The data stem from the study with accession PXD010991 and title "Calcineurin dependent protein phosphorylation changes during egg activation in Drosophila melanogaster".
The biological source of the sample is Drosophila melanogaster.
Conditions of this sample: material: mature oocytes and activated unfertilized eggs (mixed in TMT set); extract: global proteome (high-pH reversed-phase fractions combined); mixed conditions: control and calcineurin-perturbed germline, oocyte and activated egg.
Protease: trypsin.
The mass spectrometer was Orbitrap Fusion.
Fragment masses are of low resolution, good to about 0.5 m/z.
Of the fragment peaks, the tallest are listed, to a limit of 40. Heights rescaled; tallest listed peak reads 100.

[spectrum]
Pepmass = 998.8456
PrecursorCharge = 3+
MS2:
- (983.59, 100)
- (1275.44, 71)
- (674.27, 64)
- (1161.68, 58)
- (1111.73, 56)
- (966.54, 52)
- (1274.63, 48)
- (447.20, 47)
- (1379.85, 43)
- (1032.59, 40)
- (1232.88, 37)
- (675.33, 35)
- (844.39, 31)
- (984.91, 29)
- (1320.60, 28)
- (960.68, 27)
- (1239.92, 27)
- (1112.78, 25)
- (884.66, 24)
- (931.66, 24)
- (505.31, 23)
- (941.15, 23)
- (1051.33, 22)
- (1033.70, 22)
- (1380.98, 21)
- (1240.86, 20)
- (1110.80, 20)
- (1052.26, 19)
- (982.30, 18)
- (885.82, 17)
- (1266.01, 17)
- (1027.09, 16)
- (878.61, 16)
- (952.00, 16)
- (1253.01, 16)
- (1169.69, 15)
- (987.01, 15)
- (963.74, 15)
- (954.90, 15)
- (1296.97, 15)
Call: (+229.16)-LLSNNIVQQGT(+79.97)PTSAETSGINISANR, 65%; (+229.16)-LLSNNIVQQGTPTS(+79.97)AETSGINISANR, 20%; (+229.16)-LLSNNIVQQGTPT(+79.97)SAETSGINISANR, 15%
Positional isomers that this scan does not fully resolve.
Protein: Host cell factor (Hcf, Q9V4C8)
Organism: Drosophila melanogaster
Observed mass: 2993.515 Da
Labelled peaks under the best match:
y4: 447.20
y6: 674.27
y6 isotope: 675.33
y8: 844.39
y17^2: 878.61
b6: 884.66
b6 isotope: 885.82
y9: 931.66
p-98^3: 966.54
b16^2: 982.30
b7 or b17-98^2: 983.59
b18-98^2: 1027.09
y10: 1032.59
y10 isotope: 1033.70
b8: 1111.73
y11: 1161.68
y12: 1232.88
b9: 1239.92
b9 isotope: 1240.86
b22^2: 1274.63
b10: 1296.97
b11-98: 1379.85
b11-98 isotope: 1380.98